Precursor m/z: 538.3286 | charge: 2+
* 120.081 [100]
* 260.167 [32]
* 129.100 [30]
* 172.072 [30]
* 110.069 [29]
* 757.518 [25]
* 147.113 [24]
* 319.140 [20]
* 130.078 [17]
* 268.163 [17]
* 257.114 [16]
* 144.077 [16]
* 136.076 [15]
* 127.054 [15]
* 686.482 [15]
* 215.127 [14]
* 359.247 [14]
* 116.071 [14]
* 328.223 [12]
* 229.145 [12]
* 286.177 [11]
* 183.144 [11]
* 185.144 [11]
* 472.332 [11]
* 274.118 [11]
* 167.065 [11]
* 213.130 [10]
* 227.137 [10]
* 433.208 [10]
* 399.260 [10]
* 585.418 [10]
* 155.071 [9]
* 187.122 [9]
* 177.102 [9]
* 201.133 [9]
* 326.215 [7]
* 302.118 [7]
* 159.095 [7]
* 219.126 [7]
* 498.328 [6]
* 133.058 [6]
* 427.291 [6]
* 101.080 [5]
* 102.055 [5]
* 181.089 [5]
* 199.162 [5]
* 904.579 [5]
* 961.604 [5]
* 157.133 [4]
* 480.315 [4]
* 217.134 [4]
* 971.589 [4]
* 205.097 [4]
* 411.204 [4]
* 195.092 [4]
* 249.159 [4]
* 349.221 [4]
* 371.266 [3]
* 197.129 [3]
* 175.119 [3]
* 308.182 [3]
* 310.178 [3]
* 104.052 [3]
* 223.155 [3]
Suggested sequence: NGFATLLVLK, firm, 99%
PTMs: none; Molecular formula: C51H86N12O13; Theoretical neutral mass: 1074.6437 Da; Precursor error: -1.0 ppm; Measured neutral mass: 1074.643 Da
Peak identities: 147.113 -> y1+, 686.482 -> y6+, 757.518 -> y7+, 904.579 -> y8+, 961.604 -> y9+, 172.072 -> b2+, 319.140 -> b3+, 144.077 -> a2+, 268.163 -> int. ATL-H2O, 286.177 -> int. ATL, 328.223 -> int. TLL, 399.260 -> int. ATLL, 427.291 -> int. TLLV, 120.081 -> Imm-F

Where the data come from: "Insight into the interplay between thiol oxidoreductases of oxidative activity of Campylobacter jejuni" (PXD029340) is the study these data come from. Sample species: Campylobacter jejuni subsp. jejuni 81116. Recorded for this sample: strain: 81116; genome: CP000814; material: cells; extract: periplasmic proteins (osmotic shock, TCA precipitation); medium: BHI with 5% fetal bovine serum; time: 16-18 h; setting: microaerobic, 37 °C. Proteolytic enzyme: trypsin. Recorded on Q Exactive.